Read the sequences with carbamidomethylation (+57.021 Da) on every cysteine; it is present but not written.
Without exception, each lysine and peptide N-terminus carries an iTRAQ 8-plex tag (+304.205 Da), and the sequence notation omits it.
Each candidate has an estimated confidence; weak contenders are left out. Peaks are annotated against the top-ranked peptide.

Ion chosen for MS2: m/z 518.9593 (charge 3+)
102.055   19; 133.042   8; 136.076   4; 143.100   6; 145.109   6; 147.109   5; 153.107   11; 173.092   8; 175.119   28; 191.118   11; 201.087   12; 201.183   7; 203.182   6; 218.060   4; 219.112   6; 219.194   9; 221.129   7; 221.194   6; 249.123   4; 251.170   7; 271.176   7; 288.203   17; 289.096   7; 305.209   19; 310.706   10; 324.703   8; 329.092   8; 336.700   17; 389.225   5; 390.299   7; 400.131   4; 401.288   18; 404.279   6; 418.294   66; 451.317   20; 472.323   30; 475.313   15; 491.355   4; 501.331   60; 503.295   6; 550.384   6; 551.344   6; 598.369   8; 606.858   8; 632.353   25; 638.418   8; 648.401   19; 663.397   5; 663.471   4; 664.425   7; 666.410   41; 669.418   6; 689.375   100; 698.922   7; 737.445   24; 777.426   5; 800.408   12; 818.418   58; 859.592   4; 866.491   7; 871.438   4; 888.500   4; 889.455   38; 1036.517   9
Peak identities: 689.375 y6+; 418.294 b1+; 501.331 b2-H2O+; 818.418 y7+; 666.410 b3+; 889.455 y8+; 472.323 y4+; 175.119 y1+; 632.353 y5+; 737.445 b4+; 102.055 Imm-E; 648.401 b3-H2O+; 401.288 y3+; 288.203 y2+; 201.087 int. AE; 800.408 y7-H2O+; 191.118 int. FA-CO; 1036.517 y9+; 638.418 a3+; 133.042 Imm-C(cam); 173.092 int. AE-CO; 390.299 a1+; 221.129 int. TF-CO; 289.096 int. GCA; 271.176 y2-NH3+; 866.491 b5+; 219.112 int. FA; 249.123 int. TF; 871.438 y8-H2O+; 491.355 a2+; 218.060 int. GC
Best hit: LTFAEGCALLR, probability 0.99
Formula: C62[13C]7H115N18[15N]O19S | Calculated mass: 1553.8543 Da | Precursor mass error: +1.2 ppm | Explained intensity: 72% | Backbone bonds with an ion: 10 of 10 | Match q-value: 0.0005 | From protein: aspartate--tRNA ligase (PTTT1_LOCUS7921, A0A8J9TF93) | Residues: 424-434 | Taxon: Phaeodactylum tricornutum

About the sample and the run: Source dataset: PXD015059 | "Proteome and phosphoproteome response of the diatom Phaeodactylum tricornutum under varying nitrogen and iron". Origin (species): Phaeodactylum tricornutum. Protein cleavage by trypsin. Mass spectrometer used: LTQ Orbitrap Velos.